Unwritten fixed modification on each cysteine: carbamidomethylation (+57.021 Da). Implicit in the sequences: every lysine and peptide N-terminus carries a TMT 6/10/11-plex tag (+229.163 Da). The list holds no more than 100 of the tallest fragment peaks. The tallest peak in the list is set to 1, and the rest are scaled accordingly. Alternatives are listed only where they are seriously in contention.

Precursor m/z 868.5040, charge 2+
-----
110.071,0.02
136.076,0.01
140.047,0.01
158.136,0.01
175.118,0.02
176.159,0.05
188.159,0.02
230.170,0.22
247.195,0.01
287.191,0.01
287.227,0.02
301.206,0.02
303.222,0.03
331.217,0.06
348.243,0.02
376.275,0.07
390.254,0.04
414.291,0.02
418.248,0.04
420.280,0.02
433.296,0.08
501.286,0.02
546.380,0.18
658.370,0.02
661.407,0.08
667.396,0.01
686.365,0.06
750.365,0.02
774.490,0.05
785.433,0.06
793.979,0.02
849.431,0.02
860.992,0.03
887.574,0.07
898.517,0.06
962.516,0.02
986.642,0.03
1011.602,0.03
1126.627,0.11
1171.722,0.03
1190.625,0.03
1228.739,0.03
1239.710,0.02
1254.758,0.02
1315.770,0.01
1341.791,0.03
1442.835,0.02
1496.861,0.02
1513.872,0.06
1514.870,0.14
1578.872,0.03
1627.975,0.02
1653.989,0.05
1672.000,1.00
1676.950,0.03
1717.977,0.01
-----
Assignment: TSM[Oxidation]GQVLIDLGK
Posterior probability: 0.99
Intensity explained: 45%; Backbone bonds with an ion: 10 of 11; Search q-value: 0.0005; Protein match: Uncharacterized protein (NEMVEDRAFT_v1g247335, A7STM9); Position in protein: 731-742; Observed mass: 1734.993 Da
Fragment annotation: 376.275 = y1 +K; 433.296 = y2 +G; 546.380 = y3 +L; 661.407 = y4 +D; 774.490 = y5 +I; 887.574 = y6 +L; 986.642 = y7 +V; 1171.722 = y9 +GQ; 331.217 = b1 +T; 418.248 = b2 +S; 750.365 = b5 +M[Oxidation]GQ; 849.431 = b6 +V; 962.516 = b7 +L; 1190.625 = b9 +ID; 1254.758 = y10-CH4SO; 1341.791 = y11-CH4SO; 501.286 = b3-CH4SO; 686.365 = b5-CH4SO; 785.433 = b6-CH4SO; 898.517 = b7-CH4SO; 1011.602 = b8-CH4SO; 1126.627 = b9-CH4SO; 1239.710 = b10-CH4SO; 303.222 = a1; 390.254 = a2; 230.170 = tag ion

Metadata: Biological source: Nematostella vectensis. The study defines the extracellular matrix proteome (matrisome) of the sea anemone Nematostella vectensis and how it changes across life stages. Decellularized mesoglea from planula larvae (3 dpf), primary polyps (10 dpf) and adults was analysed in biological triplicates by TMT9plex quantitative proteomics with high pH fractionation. Conditions of this sample: material: decellularized mesoglea (extracellular matrix). Digestion protease: trypsin. Instrument: Q Exactive.